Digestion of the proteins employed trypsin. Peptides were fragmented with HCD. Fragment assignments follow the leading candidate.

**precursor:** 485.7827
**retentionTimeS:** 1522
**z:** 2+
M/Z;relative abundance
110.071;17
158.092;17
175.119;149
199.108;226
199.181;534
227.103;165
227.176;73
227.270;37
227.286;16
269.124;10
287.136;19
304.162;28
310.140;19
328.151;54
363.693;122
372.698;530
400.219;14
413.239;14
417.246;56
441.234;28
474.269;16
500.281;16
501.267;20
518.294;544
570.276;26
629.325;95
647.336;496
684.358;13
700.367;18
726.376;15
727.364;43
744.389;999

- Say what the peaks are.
  158.09 y1-17 | 175.12 y1 | 199.11 PE-28 internal | 199.18 a2 | 227.10 PE internal | 227.18 b2 | 287.14 y2-17 | 304.16 y2 | 310.14 PET-18 internal | 328.15 PET internal | 363.69 y6-18(2+) | 372.70 y6(2+) | 400.22 y3-17 | 417.25 y3 | 441.23 IPET internal | 500.28 y4-18 | 501.27 y4-17 | 518.29 y4 | 570.28 PETLE internal | 629.33 y5-18 | 647.34 y5 | 726.38 y6-18 | 727.36 y6-17 | 744.39 y6

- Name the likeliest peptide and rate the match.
  LIPETLER
How sure: 99%
Other possibilities: none

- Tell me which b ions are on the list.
  b2.

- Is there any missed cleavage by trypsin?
  None.

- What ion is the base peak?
  The peak at m/z 744.389 is y6: the last 6 residues (PETLER), charge 1+.

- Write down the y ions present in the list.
  y1, y2, y3, y4, y5 and y6.